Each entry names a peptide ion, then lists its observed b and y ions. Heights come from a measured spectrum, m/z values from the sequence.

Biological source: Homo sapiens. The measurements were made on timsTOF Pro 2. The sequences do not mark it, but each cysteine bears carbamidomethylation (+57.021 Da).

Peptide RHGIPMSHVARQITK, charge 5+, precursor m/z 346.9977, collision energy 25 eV
351.189	100	b3
464.273	51	b4
520.304	75	y9^2
645.404	40	y5
716.441	24	y6
815.510	24	y7
952.569	21	y8

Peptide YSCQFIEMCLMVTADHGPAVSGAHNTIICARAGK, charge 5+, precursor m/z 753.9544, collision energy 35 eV
275.171	78	y3
388.216	50	y7^2
411.133	24	b3
539.192	43	b4
620.833	59	y11^2
656.351	63	y12^2
662.340	85	y6
684.862	74	y13^2
686.260	100	b5
728.378	25	y14^2
775.424	61	y7
799.344	34	b6
813.431	47	y16^2
861.957	45	y17^2
888.508	33	y8
890.468	30	y18^2
928.387	61	b7
958.997	53	y19^2
989.556	34	y9
1016.511	49	y20^2
1052.029	40	y21^2
1059.427	32	b8
1102.553	36	y22^2
1103.599	18	y10
1217.608	36	y24^2
1219.458	14	b9
1332.542	35	b10
1354.165	50	y26^2
1455.749	9	y14

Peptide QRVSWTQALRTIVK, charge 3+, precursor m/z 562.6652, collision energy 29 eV
379.701	56	b6^2
443.730	44	b7^2
471.267	32	b4
515.324	62	y9^2
651.880	37	y11^2
657.347	13	b5
664.365	52	b11^2
720.907	89	b12^2
729.498	3	y6
758.394	28	b6
770.441	100	b13^2
779.465	30	y13^2
800.535	35	y7
886.453	25	b7
928.594	24	y8
957.490	41	b8
1029.641	24	y9
1226.675	14	b10

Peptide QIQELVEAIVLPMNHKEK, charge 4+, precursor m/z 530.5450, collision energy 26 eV
242.150	31	b2
328.180	28	y5^2
442.226	31	y7^2
498.768	39	y8^2
499.251	18	b4
541.309	18	y4
548.303	100	y9^2
604.845	37	y10^2
612.335	100	b5
640.363	29	y11^2
704.884	37	y12^2
711.404	26	b6
786.393	16	y6
840.446	44	b7
883.445	23	y7
911.483	33	b8
996.530	9	y8
1095.598	33	y9

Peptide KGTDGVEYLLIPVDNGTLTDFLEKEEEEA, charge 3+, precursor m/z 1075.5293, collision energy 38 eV
348.140	63	y3
402.198	43	b4
477.183	35	y4
482.243	51	b9^2
538.785	100	b10^2
558.288	18	b6
595.327	62	b11^2
606.225	32	y5
693.387	46	b13^2
734.320	38	y6
750.901	37	b14^2
807.922	26	b15^2
836.433	27	b16^2
850.394	39	b8
863.363	50	y7
886.957	42	b17^2
920.410	41	y16^2
943.499	37	b18^2
963.478	64	b9
976.447	31	y8
994.023	18	b19^2
1018.471	70	y18^2
1075.013	31	y19^2
1076.562	34	b10
1131.555	27	y20^2
1181.612	32	b22^2
1189.646	49	b11
1246.134	27	b23^2
1310.181	19	b24^2
1339.590	22	y11
1374.703	38	b25^2
1439.224	31	b26^2
1452.674	14	y12
1500.794	14	b14
1503.745	59	b27^2
1614.837	29	b15

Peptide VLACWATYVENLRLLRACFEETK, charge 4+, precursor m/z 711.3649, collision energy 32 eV
284.197	78	b3
444.228	87	b4
711.880	89	y11^2
845.443	44	b14^2
1021.030	75	y16^2
1071.554	100	y17^2
1107.073	66	y18^2
1193.566	25	b10
1200.112	72	y19^2

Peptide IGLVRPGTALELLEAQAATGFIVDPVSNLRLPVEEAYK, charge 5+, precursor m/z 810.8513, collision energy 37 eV
310.176	94	y2
489.808	95	b10^2
539.366	30	b5
554.330	85	b11^2
610.872	87	b12^2
666.370	49	y11^2
667.414	76	b13^2
731.935	86	b14^2
759.420	52	y13^2
807.946	100	y14^2
831.483	71	b16^2
835.420	56	y7
865.460	97	y15^2
865.525	7	b9
867.001	66	b17^2
914.994	85	y16^2
971.536	70	y17^2
1045.070	48	y18^2
1073.581	42	y19^2
1107.652	30	b11
1124.105	54	y20^2
1159.623	16	y21^2
1195.142	69	y22^2
1333.820	15	b13

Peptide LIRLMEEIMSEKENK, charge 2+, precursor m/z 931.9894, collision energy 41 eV
627.401	36	b5
865.408	100	y7
998.570	44	b8
1129.611	48	b9
1345.685	7	b11
1473.780	25	b12

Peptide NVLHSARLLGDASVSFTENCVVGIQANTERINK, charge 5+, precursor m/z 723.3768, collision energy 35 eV
261.156	35	y2
327.203	20	b3
374.240	31	y3
464.262	32	b4
473.259	45	y8^2
502.804	57	b9^2
530.341	23	y4
537.289	53	y9^2
588.828	49	b11^2
593.831	38	y10^2
622.331	60	b6
622.341	97	y11^2
624.346	45	b12^2
659.383	58	y5
667.862	38	b13^2
671.875	53	y12^2
717.397	35	b14^2
721.410	100	y13^2
760.431	42	y6
760.913	39	b15^2
778.432	3	b7
801.425	36	y14^2
834.447	30	b16^2
858.447	46	y15^2
874.474	26	y7
884.971	35	b17^2
922.968	48	y16^2
945.511	63	y8
949.492	32	b18^2
973.492	45	y17^2
1004.600	41	b9
1006.513	34	b19^2
1047.026	25	y18^2
1073.570	38	y9
1086.529	15	b20^2
1090.542	32	y19^2
1185.597	17	b22^2
1186.654	15	y10
1243.675	31	y11
1247.686	8	b12
1342.744	17	y12
1441.812	39	y13
1667.886	10	b16

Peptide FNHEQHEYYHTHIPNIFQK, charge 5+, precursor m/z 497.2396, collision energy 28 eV
262.119	60	b2
399.178	38	b3
422.240	100	y3
461.694	42	b7^2
535.324	24	y4
624.757	45	b9^2
649.367	30	y5
693.286	38	b10^2
699.370	64	y11^2
743.810	80	b11^2
746.420	48	y6
793.338	30	b6
812.340	42	b12^2
859.504	21	y7
868.882	39	b13^2
922.380	21	b7
1085.443	17	b8
1248.507	13	b9
1486.613	13	b11